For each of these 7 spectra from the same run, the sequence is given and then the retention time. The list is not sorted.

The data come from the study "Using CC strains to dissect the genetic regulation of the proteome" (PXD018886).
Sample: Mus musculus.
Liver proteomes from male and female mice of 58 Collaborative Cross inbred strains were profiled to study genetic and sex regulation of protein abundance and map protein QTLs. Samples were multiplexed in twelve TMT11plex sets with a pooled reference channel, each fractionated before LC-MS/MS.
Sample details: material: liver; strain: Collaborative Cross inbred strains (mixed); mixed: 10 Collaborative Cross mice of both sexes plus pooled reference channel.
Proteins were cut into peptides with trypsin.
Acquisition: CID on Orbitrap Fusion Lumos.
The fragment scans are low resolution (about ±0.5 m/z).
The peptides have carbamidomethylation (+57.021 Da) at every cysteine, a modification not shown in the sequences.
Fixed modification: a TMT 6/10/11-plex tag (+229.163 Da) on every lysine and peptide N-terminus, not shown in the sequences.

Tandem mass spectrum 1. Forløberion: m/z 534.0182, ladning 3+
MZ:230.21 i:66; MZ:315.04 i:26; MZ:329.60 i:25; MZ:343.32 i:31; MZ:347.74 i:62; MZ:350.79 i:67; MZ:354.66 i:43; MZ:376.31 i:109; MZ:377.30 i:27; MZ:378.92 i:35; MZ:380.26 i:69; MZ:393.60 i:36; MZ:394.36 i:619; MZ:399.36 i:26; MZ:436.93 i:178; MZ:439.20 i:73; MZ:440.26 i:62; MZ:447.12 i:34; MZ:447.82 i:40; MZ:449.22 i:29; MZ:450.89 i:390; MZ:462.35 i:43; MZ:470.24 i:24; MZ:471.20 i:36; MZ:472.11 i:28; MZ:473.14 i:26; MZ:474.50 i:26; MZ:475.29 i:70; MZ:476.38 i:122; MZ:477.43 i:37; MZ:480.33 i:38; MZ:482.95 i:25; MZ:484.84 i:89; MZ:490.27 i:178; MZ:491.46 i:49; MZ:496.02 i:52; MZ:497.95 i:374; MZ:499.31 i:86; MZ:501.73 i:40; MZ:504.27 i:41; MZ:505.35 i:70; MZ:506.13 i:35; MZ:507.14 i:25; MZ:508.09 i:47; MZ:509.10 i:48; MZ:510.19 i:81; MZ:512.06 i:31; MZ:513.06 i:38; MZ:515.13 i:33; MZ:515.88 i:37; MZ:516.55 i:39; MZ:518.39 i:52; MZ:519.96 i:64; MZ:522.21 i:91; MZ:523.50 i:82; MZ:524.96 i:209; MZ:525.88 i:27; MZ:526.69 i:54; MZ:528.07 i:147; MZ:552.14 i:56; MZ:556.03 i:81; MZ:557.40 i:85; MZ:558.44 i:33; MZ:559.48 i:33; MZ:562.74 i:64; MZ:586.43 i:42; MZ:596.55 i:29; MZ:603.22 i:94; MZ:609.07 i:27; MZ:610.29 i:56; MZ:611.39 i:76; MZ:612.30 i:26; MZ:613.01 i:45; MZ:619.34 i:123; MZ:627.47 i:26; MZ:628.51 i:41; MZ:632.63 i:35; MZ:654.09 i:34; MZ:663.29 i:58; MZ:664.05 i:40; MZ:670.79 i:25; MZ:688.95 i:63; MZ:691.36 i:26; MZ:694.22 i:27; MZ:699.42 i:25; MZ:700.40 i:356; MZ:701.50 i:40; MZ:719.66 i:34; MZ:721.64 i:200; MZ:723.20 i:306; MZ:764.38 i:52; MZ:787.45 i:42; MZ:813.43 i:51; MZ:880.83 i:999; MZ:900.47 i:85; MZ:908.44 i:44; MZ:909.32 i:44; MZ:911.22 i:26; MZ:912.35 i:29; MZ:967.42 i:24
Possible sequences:
#1 KAEIPINK 99%
Identified fragments: 376.31 y1; 377.30 y1 13C; 394.36 b3++; 450.89 b4++; 490.27 y2; 491.46 y2 13C; 499.31 b5++; 528.07 p-H2O+++; 556.03 b6++; 603.22 y3; 700.40 y4; 701.50 y4 13C; 787.45 b3; 813.43 y5; 900.47 b4
Retention time: 27.5 min

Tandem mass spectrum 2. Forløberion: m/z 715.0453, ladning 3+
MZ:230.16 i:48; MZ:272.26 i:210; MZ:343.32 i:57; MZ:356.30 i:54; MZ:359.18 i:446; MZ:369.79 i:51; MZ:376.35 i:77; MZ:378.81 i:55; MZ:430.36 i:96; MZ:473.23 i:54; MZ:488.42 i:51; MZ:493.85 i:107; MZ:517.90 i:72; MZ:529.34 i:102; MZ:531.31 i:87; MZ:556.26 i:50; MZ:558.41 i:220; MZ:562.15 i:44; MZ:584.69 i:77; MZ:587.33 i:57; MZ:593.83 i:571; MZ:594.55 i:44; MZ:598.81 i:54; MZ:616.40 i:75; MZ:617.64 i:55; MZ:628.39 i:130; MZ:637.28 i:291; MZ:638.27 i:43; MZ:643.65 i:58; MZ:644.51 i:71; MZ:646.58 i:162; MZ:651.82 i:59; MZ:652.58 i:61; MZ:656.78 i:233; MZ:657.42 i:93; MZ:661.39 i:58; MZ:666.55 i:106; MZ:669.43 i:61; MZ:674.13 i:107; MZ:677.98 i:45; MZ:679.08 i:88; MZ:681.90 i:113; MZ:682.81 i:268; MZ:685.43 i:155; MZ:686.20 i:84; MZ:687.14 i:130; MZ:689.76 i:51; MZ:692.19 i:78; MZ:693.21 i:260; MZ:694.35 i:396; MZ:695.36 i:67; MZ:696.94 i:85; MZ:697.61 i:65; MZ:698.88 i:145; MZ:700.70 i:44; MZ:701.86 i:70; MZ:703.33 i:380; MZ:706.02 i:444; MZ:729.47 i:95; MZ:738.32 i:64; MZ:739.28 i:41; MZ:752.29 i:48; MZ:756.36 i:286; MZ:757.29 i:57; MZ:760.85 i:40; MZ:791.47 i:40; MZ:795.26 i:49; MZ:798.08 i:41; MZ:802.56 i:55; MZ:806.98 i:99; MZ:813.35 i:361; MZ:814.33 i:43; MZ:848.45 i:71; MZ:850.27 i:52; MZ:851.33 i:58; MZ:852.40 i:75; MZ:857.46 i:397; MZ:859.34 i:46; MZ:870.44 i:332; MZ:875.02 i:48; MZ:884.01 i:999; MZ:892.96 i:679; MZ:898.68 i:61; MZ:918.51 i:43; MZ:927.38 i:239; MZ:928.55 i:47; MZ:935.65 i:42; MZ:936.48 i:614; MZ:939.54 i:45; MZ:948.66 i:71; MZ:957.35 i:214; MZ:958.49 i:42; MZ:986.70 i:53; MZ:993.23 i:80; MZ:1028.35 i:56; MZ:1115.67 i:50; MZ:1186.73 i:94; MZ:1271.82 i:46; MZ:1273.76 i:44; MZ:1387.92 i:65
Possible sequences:
#1 ISVSLQEEASGGPQTASPR 99%
Identified fragments: 272.26 y2; 343.32 b1; 359.18 y3; 430.36 b2 or y4; 493.85 b7++; 529.34 b3; 531.31 y5; 558.41 b8++; 593.83 b9++; 616.40 b4; 628.39 b10-H2O++; 637.28 b10++; 656.78 b11-H2O++; 685.43 b12-H2O++; 694.35 b12++; 698.88 y14-H2O++; 729.47 b5; 738.32 y7-H2O; 756.36 y7; 757.29 y7 13C; 806.98 b14++; 813.35 y8; 814.33 y8 13C; 852.40 y9-H2O; 870.44 y9; 884.01 b16-H2O++; 892.96 b16++; 927.38 b17-H2O++; 936.48 b17++; 957.35 y10; 1115.67 b8; 1186.73 b9; 1273.76 b10
Retention time: 36.7 min

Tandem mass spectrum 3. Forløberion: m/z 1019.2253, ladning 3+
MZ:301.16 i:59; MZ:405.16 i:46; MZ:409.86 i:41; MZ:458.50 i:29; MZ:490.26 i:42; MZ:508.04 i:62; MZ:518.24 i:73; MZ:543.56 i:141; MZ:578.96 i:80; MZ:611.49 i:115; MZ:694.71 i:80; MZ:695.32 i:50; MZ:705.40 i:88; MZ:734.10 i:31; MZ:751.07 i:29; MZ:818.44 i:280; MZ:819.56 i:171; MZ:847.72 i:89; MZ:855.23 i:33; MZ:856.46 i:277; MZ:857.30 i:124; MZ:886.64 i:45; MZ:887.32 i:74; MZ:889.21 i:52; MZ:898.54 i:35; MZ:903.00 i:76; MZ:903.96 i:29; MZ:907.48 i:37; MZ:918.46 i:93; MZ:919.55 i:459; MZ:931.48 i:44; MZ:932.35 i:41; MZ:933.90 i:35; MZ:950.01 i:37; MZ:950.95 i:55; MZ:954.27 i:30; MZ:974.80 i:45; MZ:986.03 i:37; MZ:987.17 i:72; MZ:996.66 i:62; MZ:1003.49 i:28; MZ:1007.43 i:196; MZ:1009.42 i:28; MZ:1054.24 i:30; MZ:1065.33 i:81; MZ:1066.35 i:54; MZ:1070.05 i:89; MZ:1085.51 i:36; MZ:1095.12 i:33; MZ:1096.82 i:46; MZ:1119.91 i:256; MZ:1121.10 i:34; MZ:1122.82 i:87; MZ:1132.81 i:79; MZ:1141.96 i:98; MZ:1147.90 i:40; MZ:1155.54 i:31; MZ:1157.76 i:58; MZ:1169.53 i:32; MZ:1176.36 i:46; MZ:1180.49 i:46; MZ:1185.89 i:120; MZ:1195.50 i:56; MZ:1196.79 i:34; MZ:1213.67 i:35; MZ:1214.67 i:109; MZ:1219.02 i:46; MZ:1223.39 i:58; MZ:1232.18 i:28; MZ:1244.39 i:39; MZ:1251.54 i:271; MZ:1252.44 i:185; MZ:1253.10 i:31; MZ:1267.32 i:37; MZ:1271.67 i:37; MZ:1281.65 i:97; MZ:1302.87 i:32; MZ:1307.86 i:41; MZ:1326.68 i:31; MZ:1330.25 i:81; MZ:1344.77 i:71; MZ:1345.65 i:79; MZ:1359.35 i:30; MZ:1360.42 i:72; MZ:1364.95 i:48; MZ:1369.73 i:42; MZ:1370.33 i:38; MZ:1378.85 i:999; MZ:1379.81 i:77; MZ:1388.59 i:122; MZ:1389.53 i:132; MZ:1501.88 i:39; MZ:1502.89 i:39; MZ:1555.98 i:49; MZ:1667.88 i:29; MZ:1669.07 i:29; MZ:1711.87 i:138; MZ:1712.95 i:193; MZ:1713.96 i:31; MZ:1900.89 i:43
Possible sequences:
#1 APPPLLPVAASTPILHGEFGSYPANGPR 99%
Identified fragments: 301.16 b1; 543.56 b9++; 578.96 b10++; 611.49 y6; 705.40 b5; 818.44 b6; 819.56 b6 13C; 856.46 y16++; 903.00 b16++; 918.46 y9; 919.55 y27+++; 931.48 b17++; 986.03 y19++; 996.66 b8-H2O; 1065.33 y10; 1066.35 y10 13C; 1070.05 b19++; 1119.91 y22++; 1141.96 b21++; 1251.54 y12; 1252.44 y12 13C; 1271.67 b23++; 1281.65 y25++; 1344.77 b12; 1388.59 y13; 1389.53 y13 13C; 1711.87 y16
Retention time: 130.0 min

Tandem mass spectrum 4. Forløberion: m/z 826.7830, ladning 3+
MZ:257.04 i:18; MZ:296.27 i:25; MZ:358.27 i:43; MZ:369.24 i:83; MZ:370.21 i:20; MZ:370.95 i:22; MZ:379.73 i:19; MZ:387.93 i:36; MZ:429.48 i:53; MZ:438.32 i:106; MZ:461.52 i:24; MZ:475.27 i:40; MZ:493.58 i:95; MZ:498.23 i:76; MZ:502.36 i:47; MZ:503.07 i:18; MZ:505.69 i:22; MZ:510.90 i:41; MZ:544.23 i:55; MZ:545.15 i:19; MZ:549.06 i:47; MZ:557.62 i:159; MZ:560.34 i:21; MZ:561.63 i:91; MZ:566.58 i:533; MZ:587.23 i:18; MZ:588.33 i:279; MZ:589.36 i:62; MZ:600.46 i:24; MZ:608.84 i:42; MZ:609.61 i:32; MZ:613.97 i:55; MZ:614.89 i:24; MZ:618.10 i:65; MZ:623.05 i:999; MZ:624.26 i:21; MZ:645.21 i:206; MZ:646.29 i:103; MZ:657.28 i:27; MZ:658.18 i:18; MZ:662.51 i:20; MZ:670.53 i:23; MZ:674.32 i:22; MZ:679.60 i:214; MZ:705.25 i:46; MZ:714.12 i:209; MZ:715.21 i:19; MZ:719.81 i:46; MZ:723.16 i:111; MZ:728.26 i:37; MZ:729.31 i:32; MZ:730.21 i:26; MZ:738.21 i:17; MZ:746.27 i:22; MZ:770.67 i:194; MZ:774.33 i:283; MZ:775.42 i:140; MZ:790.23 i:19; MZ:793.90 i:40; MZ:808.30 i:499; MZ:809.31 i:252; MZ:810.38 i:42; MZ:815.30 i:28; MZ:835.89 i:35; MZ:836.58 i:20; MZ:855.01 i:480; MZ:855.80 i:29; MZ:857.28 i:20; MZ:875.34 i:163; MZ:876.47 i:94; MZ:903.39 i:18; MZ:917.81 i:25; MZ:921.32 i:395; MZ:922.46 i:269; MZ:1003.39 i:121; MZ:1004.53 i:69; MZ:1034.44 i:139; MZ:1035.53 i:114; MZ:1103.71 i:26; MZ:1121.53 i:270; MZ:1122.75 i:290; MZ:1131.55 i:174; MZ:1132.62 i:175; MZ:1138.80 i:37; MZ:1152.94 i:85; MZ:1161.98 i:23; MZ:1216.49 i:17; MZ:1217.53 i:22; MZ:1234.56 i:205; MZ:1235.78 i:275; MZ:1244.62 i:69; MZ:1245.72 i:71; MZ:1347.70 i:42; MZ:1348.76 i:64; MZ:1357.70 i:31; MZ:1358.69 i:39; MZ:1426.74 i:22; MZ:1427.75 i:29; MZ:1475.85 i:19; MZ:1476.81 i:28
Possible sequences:
#1 SGTIWTQQILSLIYFEGHR 99%
Identified fragments: 369.24 y3; 370.21 y3 13C; 438.32 b6++; 475.27 b3; 498.23 y4; 561.63 y9++; 588.33 b4; 589.36 b4 13C; 623.05 b9++; 645.21 y5; 646.29 y5 13C; 674.32 y11++; 679.60 b10++; 723.16 b11++; 774.33 b5; 775.42 b5 13C; 808.30 y6; 809.31 y6 13C; 835.89 b13++; 875.34 b6; 876.47 b6 13C; 921.32 y7; 922.46 y7 13C; 1003.39 b7; 1004.53 b7 13C; 1034.44 y8; 1035.53 y8 13C; 1121.53 y9; 1131.55 b8; 1152.94 b18++; 1217.53 y10-NH3; 1234.56 y10; 1244.62 b9; 1347.70 y11; 1357.70 b10; 1426.74 b11-H2O
Retention time: 141.7 min

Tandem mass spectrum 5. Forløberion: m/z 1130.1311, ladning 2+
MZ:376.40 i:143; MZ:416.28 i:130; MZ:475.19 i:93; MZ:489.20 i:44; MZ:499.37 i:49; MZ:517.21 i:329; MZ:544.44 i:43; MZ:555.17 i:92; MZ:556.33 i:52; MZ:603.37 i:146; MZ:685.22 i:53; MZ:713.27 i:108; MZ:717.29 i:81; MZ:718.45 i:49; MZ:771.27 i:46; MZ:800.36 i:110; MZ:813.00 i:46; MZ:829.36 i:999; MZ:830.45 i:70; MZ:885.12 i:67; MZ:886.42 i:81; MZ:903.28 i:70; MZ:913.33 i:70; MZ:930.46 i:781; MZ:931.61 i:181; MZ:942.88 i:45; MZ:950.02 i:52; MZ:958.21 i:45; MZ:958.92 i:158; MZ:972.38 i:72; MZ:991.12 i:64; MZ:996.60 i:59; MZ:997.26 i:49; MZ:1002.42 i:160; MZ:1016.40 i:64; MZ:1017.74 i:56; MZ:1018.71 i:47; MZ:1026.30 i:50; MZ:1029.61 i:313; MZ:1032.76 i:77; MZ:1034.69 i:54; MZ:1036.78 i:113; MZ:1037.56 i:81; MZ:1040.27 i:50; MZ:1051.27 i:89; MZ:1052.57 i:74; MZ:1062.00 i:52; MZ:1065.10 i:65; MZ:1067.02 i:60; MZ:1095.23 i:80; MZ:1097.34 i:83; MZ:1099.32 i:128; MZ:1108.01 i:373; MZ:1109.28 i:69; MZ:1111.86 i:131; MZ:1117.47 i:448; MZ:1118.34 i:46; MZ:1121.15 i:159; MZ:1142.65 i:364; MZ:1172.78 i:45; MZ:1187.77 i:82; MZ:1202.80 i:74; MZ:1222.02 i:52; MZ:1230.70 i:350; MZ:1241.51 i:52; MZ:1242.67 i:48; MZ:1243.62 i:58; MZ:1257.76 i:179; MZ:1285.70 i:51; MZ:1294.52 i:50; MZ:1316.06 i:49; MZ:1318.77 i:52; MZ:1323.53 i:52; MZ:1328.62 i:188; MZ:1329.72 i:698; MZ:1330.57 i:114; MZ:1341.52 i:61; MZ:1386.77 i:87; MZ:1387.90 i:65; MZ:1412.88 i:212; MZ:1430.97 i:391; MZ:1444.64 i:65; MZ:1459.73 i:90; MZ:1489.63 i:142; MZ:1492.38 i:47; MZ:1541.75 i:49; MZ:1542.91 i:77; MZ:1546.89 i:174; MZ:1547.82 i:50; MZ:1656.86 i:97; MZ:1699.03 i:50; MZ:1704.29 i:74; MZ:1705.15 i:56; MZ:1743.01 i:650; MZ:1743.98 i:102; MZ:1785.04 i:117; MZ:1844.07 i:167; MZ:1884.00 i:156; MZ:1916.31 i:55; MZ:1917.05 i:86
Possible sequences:
#1 WTPVSMADLVTPEQVK 99%
Identified fragments: 376.40 y1; 416.28 b1; 475.19 y2; 489.20 a2; 499.37 b2-H2O; 517.21 b2; 603.37 y3; 713.27 b4; 800.36 b5; 829.36 y5; 830.45 y5 13C; 930.46 y6; 1002.42 b7; 1029.61 y7; 1117.47 b8; 1118.34 b8 13C; 1121.15 p-H2O++; 1142.65 y8; 1230.70 b9; 1257.76 y9; 1328.62 y10; 1329.72 b10; 1330.57 b10 13C; 1412.88 b11-H2O; 1430.97 b11; 1459.73 y11; 1546.89 y12; 1547.82 y12 13C; 1656.86 b13; 1743.01 y14; 1743.98 y14 13C; 1785.04 b14; 1844.07 y15; 1884.00 b15
Retention time: 124.8 min

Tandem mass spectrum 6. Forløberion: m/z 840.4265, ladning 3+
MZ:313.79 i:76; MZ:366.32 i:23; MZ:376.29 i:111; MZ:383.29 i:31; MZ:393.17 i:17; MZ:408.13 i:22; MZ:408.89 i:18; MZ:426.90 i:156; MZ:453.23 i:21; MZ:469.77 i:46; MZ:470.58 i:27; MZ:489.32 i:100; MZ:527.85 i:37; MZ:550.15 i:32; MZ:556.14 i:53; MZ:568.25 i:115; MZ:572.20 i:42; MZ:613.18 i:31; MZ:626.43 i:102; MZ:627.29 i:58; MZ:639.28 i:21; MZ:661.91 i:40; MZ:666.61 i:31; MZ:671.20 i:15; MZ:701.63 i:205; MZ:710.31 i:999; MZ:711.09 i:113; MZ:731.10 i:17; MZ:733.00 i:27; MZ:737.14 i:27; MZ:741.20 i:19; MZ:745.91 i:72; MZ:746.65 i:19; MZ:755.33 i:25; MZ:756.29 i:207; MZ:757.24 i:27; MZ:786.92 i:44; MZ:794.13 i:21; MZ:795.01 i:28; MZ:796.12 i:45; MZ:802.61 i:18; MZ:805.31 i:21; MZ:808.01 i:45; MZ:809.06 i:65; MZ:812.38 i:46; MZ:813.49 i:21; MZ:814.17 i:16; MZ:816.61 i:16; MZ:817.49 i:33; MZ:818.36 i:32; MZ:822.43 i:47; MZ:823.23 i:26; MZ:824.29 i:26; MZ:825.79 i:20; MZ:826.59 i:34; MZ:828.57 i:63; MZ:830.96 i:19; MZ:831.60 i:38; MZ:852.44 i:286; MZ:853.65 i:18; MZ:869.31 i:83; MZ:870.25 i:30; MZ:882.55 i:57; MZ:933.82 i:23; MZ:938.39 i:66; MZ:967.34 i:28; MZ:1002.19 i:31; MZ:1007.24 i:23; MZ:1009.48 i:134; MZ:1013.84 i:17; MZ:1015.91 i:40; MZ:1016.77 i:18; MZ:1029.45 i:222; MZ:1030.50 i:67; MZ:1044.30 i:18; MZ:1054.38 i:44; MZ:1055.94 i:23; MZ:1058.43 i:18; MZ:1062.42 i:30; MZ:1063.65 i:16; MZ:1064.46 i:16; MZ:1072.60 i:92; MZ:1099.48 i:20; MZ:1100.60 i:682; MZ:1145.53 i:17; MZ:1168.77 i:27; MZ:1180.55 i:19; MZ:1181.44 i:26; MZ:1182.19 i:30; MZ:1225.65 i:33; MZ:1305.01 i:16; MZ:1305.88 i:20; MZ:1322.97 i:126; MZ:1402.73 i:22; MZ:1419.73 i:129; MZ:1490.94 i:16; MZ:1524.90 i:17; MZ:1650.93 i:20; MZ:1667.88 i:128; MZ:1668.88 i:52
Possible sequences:
#1 YYAELCAPPGNSDPEHLK 99%
Identified fragments: 313.79 y3++; 376.29 y1; 393.17 b1; 426.90 y5++; 489.32 y2; 527.85 y7++; 556.14 b2; 626.43 y3; 661.91 y10++; 701.63 y11-H2O++; 710.31 y11++; 745.91 y12++; 756.29 b4; 757.24 b4 13C; 852.44 y5; 869.31 b5; 870.25 b5 13C; 882.55 y14++; 1015.91 b16++; 1029.45 b6; 1030.50 b6 13C; 1072.60 b17++; 1100.60 b7; 1225.65 y9; 1402.73 y11-NH3; 1419.73 y11; 1667.88 b13; 1668.88 b13 13C
Retention time: 47.6 min

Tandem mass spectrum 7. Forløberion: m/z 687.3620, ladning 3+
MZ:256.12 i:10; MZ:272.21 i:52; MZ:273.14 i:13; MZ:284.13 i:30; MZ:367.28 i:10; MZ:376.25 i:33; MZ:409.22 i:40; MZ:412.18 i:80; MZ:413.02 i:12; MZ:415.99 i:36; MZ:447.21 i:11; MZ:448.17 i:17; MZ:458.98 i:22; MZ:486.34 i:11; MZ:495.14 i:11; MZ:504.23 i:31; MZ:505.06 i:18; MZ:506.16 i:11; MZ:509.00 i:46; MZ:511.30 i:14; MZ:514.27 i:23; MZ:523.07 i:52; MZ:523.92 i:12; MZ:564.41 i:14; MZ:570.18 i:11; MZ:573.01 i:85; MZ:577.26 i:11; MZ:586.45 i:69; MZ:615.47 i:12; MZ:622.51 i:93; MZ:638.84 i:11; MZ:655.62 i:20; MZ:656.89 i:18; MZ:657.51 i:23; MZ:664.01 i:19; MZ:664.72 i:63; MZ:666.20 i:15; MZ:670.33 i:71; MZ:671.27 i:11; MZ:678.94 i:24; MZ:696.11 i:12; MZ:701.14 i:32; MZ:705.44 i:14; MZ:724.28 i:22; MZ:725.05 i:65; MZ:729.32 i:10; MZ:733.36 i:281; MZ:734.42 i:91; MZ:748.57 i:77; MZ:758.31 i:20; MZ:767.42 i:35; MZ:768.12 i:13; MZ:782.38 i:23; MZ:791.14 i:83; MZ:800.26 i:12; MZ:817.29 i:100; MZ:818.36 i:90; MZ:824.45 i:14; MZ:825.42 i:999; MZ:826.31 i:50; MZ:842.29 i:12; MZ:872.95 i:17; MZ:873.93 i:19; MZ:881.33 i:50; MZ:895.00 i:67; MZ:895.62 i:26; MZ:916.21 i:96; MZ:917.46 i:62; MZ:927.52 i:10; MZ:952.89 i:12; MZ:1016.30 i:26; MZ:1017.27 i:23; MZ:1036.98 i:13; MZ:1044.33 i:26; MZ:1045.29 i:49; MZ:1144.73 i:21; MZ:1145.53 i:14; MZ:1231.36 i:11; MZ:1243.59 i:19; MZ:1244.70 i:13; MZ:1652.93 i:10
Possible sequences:
#1 IENFPWQVFFNHPR 99%
Identified fragments: 272.21 y2; 409.22 y3; 458.98 y7++; 573.01 b7++; 586.45 b3; 622.51 b8++; 670.33 y5; 671.27 y5 13C; 733.36 b4; 734.42 b4 13C; 817.29 y6; 895.00 b12++; 916.21 y7; 1044.33 y8; 1144.73 b7
Retention time: 133.0 min